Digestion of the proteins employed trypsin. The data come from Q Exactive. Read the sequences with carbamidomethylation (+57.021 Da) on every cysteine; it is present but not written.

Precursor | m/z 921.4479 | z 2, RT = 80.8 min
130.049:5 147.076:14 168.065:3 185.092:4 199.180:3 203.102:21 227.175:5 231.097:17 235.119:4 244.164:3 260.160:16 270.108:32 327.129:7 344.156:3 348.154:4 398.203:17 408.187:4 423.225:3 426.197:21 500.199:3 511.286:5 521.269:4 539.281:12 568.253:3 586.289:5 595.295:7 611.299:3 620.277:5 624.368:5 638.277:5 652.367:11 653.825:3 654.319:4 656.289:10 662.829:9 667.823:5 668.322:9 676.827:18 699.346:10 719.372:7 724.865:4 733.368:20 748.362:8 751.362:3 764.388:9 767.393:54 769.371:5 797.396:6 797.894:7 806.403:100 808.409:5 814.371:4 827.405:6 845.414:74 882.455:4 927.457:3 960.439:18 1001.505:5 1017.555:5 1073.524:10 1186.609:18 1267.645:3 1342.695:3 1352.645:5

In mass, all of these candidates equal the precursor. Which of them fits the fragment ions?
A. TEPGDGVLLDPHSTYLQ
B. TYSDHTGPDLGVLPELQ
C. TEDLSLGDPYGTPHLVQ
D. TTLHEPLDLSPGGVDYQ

Answer: A

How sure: 0.99
Identified fragments:
147.08 y1
260.16 y2
423.23 y3
611.30 y5
748.36 y6
845.41 y7
960.44 y8
1073.52 y9
1186.61 y10
1342.70 y12
806.40 y15(2+)
231.10 b2
500.20 b5
656.29 b7
769.37 b8
882.46 b9
130.05 y1-NH3
827.41 y7-H2O
797.40 y15-H2O(2+)
797.89 y15-NH3(2+)
638.28 b7-H2O
751.36 b8-H2O
203.10 a2
199.18 internal LL-CO
227.18 internal LL
235.12 internal PH
270.11 internal PGD
327.13 internal PGDG
426.20 internal PGDGV
539.28 internal PGDGVL
699.35 internal PHSTYL